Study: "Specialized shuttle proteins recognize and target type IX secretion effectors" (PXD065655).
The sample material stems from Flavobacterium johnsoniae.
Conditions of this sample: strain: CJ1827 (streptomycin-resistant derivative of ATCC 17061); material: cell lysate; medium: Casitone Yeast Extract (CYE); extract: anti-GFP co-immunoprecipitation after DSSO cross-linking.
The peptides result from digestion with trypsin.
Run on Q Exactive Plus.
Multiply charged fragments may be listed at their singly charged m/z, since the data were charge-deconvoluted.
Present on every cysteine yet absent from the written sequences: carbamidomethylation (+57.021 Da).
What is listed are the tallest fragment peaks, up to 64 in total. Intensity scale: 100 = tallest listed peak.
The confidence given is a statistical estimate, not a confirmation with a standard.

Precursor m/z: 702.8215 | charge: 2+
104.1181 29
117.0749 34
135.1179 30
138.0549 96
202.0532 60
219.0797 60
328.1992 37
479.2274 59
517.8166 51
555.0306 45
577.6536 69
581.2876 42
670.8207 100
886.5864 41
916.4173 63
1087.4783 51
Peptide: AM[+15.9949]VGNNVSHAM[+15.9949]NK
Confidence in the match: probable
Precursor mass error: -0.1 ppm | Neutral mass: 1403.628 Da | Order not shown by the fragments: A1-M2, G4-N5, N6-H9, A10-K13
What each peak is:
* 219.08 = b2
* 479.23 = y4
* 670.82 = p-64^2+
* 916.42 = y8
* 1087.48 = y10